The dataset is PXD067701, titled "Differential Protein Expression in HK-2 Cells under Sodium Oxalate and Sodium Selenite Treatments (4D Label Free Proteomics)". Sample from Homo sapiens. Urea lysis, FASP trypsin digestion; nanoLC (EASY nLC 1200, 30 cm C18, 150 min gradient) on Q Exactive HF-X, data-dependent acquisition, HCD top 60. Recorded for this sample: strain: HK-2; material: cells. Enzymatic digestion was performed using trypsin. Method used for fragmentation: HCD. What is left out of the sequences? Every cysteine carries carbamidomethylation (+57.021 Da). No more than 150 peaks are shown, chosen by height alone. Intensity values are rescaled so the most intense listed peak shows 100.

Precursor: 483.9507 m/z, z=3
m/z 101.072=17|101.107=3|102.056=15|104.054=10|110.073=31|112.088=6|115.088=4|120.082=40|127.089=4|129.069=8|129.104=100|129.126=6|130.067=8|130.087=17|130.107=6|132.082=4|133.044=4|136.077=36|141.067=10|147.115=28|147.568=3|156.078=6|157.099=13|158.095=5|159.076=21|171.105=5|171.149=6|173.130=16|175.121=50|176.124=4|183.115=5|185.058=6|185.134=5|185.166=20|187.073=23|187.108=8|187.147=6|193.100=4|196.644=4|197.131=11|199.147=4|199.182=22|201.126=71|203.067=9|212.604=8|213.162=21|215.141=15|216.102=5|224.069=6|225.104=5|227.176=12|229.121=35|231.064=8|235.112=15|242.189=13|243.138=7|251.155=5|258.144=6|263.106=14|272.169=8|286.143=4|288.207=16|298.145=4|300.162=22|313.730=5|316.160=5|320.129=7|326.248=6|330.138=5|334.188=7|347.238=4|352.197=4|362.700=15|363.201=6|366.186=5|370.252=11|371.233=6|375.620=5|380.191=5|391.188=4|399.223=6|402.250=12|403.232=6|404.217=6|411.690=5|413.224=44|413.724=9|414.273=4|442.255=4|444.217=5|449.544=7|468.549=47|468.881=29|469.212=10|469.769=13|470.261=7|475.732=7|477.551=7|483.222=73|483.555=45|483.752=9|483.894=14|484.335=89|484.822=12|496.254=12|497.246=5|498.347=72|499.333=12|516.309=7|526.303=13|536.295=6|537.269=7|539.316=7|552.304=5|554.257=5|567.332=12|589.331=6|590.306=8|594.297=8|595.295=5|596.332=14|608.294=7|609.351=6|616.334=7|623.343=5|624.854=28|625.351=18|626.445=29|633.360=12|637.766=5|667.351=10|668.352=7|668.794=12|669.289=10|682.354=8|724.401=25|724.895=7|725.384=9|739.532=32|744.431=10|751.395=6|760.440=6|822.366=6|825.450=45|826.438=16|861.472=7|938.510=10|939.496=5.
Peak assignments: y1 +R at 175.12, y4 +GIG at 402.25, y5 +H at 539.32, y6 +G at 596.33, y7 2+ +A at 334.19, y8 2+ +G at 362.70, y9 +T at 825.45, y9 2+ at 413.22, y10 2+ +I at 469.77, y11 2+ +L at 526.30, b2 +GE at 187.07, b3 +I at 300.16, b4 +V at 399.22, y1-NH3 at 158.10, y9-H2O 2+ at 404.22, y12-NH3 2+ at 567.33, a2 at 159.08, a4 at 371.23, imm. E at 102.06, imm. H at 110.07, imm. R-NH3 at 112.09, y1 M+1 at 176.12, y8 2+ M+1 at 363.20, y9 2+ M+1 at 413.72
Candidates, best first:
1. GEIVLITGAGHGIGR (confidence 0.99)
Mods: none | Molecular formula: C63H108N20O19 | Intensity explained: 19% | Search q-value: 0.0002 | Measured neutral mass: 1448.830 Da | Specificity: one end was not made by the enzyme